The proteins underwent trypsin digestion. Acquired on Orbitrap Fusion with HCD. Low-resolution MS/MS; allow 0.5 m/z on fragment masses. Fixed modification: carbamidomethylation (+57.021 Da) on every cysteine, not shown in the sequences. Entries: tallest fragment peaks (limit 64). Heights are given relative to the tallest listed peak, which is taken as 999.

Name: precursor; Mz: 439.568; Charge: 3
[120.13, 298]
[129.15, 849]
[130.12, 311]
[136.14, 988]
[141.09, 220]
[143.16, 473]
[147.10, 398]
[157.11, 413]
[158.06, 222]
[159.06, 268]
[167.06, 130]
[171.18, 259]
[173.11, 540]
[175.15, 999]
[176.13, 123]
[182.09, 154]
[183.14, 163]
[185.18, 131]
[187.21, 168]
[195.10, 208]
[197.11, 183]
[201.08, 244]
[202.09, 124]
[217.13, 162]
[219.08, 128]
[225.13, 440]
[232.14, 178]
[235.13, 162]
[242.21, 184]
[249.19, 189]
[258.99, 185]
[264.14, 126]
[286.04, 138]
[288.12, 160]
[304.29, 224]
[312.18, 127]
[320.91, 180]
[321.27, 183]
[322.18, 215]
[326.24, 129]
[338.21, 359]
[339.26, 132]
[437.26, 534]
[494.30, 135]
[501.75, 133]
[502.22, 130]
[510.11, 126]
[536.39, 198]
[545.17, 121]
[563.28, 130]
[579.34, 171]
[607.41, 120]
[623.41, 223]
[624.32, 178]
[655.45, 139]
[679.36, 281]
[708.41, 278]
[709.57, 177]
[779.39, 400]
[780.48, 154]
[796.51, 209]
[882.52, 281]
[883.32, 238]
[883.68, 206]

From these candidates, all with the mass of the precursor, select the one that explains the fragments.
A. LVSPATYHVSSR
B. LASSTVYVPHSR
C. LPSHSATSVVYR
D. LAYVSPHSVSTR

(C)
Matching b and y ions: 1 for A, 2 for B, 9 for C and 3 for D.

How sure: 0.99
Explained peaks: 175.15 [y1], 136.14 [Imm-Y], 437.26 [y3], 157.11 [y1-18], 338.21 [y2], 882.52 [y8], 623.41 [y5], 536.39 [y4], 183.14 [a2], 494.30 [a5], 312.18 [y5^2]